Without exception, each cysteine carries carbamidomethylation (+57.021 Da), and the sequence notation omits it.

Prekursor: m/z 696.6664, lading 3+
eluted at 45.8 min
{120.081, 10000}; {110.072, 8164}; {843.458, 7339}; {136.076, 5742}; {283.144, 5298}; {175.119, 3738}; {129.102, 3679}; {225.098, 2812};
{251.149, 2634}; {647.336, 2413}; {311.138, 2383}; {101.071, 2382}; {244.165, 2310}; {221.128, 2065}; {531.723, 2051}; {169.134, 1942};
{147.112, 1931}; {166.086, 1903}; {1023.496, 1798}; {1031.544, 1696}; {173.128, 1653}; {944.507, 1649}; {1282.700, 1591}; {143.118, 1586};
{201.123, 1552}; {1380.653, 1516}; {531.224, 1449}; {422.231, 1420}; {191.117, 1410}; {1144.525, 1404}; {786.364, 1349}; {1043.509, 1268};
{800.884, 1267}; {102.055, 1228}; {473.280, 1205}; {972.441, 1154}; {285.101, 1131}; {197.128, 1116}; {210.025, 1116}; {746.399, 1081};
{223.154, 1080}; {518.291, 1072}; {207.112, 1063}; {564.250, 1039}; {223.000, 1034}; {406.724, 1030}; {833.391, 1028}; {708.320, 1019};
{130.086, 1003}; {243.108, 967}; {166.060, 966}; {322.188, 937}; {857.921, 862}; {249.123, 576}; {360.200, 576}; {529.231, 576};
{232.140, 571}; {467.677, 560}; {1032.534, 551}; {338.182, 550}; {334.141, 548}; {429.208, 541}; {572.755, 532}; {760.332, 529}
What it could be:
#1 FYLHM[Oxidation]PDHSTPVEETLR (confidence 99%)
Mods: oxidation on M5
Chemical formula: C93H138N24O29S
Precursor error: -0.4 ppm
Matched intensity: 57%
Bonds covered: 9 of 16
From protein: Aldo-keto reductase family 7 member A3 (AKR7A3, O95154)
Protein positions: 110-126
Species: Homo sapiens
Neutral mass: 2086.977 Da
Peak identities:
102.055  imm. E
110.072  imm. H
120.081  imm. F
136.076  imm. Y
169.134  internal-PV-CO
175.119  y1+
197.128  internal-PV
223.154  internal-LH-CO
225.098  internal-HS
251.149  internal-LH
283.144  a2+
285.101  internal-HM[Oxidation]
311.138  b2+
422.231  y7++
518.291  y4+
529.231  b8++
572.755  b9++
647.336  y5+
708.320  b5+
746.399  y6+
843.458  y7+
944.507  y8+
1031.544  y9+
1380.653  y12+

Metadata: Species of origin: Homo sapiens. The sample: material: liver tissue; method: LC-MS/MS, Q Exactive HF. The data were collected using HCD fragmentation.